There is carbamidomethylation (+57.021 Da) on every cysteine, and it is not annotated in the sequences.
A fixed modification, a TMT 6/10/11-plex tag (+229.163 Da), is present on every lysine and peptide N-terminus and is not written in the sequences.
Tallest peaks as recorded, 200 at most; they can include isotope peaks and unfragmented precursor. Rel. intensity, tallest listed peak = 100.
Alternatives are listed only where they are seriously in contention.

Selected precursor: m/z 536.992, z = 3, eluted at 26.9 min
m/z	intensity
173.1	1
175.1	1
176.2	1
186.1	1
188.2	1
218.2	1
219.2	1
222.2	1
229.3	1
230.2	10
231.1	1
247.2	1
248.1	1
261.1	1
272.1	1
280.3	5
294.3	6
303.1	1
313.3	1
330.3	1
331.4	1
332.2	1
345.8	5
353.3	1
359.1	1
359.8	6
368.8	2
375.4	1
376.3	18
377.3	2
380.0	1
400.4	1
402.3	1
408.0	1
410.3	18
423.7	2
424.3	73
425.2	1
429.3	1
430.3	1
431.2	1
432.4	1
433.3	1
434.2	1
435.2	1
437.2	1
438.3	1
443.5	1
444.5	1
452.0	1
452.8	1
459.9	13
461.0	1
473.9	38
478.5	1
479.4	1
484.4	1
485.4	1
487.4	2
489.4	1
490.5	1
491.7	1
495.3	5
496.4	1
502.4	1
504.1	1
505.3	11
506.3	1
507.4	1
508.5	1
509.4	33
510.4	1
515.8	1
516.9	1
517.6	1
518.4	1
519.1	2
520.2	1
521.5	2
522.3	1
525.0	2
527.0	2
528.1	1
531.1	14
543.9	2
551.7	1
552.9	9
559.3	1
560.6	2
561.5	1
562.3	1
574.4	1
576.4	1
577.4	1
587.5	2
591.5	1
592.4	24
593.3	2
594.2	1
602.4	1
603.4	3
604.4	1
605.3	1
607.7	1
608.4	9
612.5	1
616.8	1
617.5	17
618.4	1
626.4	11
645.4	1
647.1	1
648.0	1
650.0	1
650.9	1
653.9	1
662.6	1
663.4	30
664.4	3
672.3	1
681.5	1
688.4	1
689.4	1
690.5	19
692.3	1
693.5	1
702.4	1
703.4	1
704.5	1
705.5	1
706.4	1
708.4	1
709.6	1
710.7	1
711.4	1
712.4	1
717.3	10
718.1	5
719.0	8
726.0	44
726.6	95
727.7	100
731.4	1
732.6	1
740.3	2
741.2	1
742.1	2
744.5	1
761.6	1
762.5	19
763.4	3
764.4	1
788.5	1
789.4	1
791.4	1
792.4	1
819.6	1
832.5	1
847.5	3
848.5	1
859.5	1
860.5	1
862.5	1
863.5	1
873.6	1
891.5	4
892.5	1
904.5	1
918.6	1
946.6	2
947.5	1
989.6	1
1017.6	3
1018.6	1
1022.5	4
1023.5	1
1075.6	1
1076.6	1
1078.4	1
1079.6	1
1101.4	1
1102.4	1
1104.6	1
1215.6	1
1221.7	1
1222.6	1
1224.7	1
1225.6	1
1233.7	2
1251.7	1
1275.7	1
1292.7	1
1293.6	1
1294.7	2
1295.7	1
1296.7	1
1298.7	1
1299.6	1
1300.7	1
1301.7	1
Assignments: b1++ = 294.3 | b2++ = 359.8 | y1 = 376.3 | y1 iso1 = 377.3 | b3++ = 424.3 | b4++ = 473.9 | y2 = 505.3 | y2 iso1 = 506.3 | b5++ = 509.4 | prec-H2O+++ = 531.1 | b6++ = 552.9 | b1 = 587.5 | y3 = 592.4 | y3 iso1 = 593.3 | b7-H2O++ = 608.4 | b7++ = 617.5 | y4 = 663.4 | y4 iso1 = 664.4 | a2 = 690.5 | y5 = 762.5 | y5 iso1 = 763.4 | b3 = 847.5 | b3 iso1 = 848.5 | y6 = 891.5 | y6 iso1 = 892.5 | b4 = 946.6 | b4 iso1 = 947.5 | b5 = 1017.6 | b5 iso1 = 1018.6 | y7 = 1022.5 | y7 iso1 = 1023.5
Shortlist:
* KMEVASEK, 99%
PTMs: only the fixed ones
Molecular formula: C62[13C]12H128N13[15N]3O20S
Intensity explained: 45%
Cleavages seen: 7 of 7
Protein: Nuclear pore complex protein Nup50 (NUP50, Q9UKX7)
Measured neutral mass: 1607.954 Da
Residues the ladder does not order: none

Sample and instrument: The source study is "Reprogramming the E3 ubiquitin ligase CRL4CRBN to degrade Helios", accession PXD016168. This one is from Homo sapiens. Sample details: run type: fraction series; strain: Jurkat; material: cells; health: T-cell acute lymphoblastic leukemia cell line; time: 4 hours; tmt channels: vehicle (DMSO) x3, ALV1 1 µM, ALV2 1 µM; fraction: 3. Enzyme: trypsin. These are CID spectra acquired on Orbitrap Fusion Lumos. Fragment masses are of low resolution, good to about 0.5 m/z.